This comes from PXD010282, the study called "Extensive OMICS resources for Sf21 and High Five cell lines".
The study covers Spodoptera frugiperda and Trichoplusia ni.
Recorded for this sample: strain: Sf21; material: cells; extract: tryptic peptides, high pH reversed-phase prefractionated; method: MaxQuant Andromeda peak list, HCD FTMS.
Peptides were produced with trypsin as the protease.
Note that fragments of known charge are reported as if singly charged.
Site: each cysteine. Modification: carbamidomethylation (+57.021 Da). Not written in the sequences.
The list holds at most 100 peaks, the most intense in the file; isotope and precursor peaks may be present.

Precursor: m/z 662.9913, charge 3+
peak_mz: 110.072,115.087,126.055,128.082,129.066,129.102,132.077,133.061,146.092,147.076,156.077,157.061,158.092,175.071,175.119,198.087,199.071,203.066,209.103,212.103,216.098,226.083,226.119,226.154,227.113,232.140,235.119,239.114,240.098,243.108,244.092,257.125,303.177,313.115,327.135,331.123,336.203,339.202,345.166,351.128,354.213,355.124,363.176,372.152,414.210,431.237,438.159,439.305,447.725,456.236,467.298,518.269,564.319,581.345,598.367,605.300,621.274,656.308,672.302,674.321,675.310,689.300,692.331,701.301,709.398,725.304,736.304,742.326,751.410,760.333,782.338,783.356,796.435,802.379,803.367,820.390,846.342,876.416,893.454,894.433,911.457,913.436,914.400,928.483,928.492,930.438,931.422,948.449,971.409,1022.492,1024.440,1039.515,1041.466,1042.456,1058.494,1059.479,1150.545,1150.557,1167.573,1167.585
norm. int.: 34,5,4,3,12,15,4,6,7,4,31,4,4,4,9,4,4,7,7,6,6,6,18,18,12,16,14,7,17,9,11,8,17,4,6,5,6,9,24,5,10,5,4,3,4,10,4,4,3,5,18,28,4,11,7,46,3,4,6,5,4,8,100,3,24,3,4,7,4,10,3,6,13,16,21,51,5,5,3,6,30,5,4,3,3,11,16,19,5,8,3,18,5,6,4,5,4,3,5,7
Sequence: KPQINQSDQQQSSSQAGR
Reliability: 99%
Elemental formula: C78H131N29O32
Theoretical neutral mass: 1985.9515 Da
Error: +0.3 ppm
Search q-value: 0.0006
Neutral mass: 1985.952 Da
Residues whose order the peaks leave open: K1-P2
Assigned peaks: 129.07 internal AG, 147.08 internal SS-CO, 157.06 internal SS-H2O, 158.09 y1-NH3, 175.07 internal SS, 175.12 y1, 198.09 internal QS-H2O, 203.07 internal SD, 216.10 internal QS, 226.12 internal PQ, 226.15 b2, 232.14 y2, 243.11 internal NQ, 244.09 internal DQ, 257.13 internal QQ, 303.18 y3, 313.12 internal QSD-H2O, 331.12 internal QSD, 336.20 b3-H2O, 339.20 internal PQI, 354.21 b3, 372.15 internal DQQ, 414.21 y4-NH3, 431.24 y4, 439.31 a4, 456.24 b8^2, 467.30 b4, 518.27 y5, 564.32 b5-NH3, 581.35 b5, 605.30 y6, 674.32 y7-H2O, 675.31 y7-NH3, 692.33 y7, 709.40 b6, 796.44 b7, 802.38 y8-H2O, 803.37 y8-NH3, 820.39 y8, 893.45 b8-H2O, 894.43 b8-NH3, 911.46 b8, 930.44 y9-H2O, 931.42 y9-NH3, 948.45 y9, 1022.49 b9-NH3, 1039.52 b9, 1058.49 y10-H2O, 1059.48 y10-NH3, 1150.55 b10-NH3, 1167.57 b10